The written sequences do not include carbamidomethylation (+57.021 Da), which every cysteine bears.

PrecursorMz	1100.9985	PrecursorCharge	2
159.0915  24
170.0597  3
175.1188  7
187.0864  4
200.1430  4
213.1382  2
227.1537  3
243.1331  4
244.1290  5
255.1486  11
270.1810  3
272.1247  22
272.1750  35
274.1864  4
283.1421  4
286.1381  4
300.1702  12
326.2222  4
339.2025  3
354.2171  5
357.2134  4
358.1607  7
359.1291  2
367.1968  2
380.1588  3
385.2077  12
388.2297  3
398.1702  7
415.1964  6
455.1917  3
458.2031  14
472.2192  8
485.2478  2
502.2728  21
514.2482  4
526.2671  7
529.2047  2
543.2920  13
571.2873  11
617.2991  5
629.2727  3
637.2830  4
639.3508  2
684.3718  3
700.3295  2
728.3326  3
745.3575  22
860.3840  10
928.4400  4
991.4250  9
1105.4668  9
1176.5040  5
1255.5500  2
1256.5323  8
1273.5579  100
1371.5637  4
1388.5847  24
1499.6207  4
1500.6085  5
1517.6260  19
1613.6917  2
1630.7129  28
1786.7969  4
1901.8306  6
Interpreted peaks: [(1273.5579, "y11"), (272.1750, "a2"), (1630.7129, "y14"), (159.0915, "imm. W"), (1388.5847, "y12"), (745.3575, "y6"), (272.1247, "int DGV"), (502.2728, "y4"), (1517.6260, "y13"), (543.2920, "a5"), (300.1702, "b2"), (385.2077, "int IDGV"), (571.2873, "b5"), (860.3840, "y7"), (1105.4668, "y9"), (991.4250, "y8"), (472.2192, "b4"), (1256.5323, "y11-NH3"), (175.1188, "y1"), (358.1607, "int LED"), (1901.8306, "y17"), (415.1964, "b3"), (617.2991, "y5"), (1500.6085, "y13-NH3"), (1176.5040, "y10"), (283.1421, "int PAN"), (243.1331, "int LE"), (286.1381, "int IDG"), (1371.5637, "y12-NH3"), (637.2830, "y11++"), (1499.6207, "y13-H2O"), (1786.7969, "y16"), (928.4400, "b8"), (274.1864, "y2"), (728.3326, "y6-NH3"), (388.2297, "y3"), (684.3718, "b6"), (270.1810, "int GVL"), (485.2478, "y4-NH3"), (1613.6917, "y14-NH3"), (1255.5500, "y11-H2O"), (529.2047, "int PANMD")]
Putative peptide: WIDGVLEDPANMDQDNNVR (prob. 99%)
Modifications: none; Molecular formula: C92H141N27O34S; Calculated monoisotopic mass: 2199.9855 Da; Intensity explained: 83%; Cleavages seen: 17 of 18; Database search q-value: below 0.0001; Protein match: Formate dehydrogenase, alpha subunit, putative (SPO1796, Q5LSH2)

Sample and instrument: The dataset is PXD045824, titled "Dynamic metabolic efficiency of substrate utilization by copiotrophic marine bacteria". The study's record names Alteromonas macleodii and Ruegeria pomeroyi DSS-3. Protein extracts, tryptic digest; trap and C18 Reprosil-Gold nanoLC column, 190 min formic acid/acetonitrile gradient; Orbitrap Fusion, orbitrap MS1 at 240000 resolution, data-dependent ion-trap MS/MS, label-free. Digest: trypsin. Instrument | Orbitrap Fusion.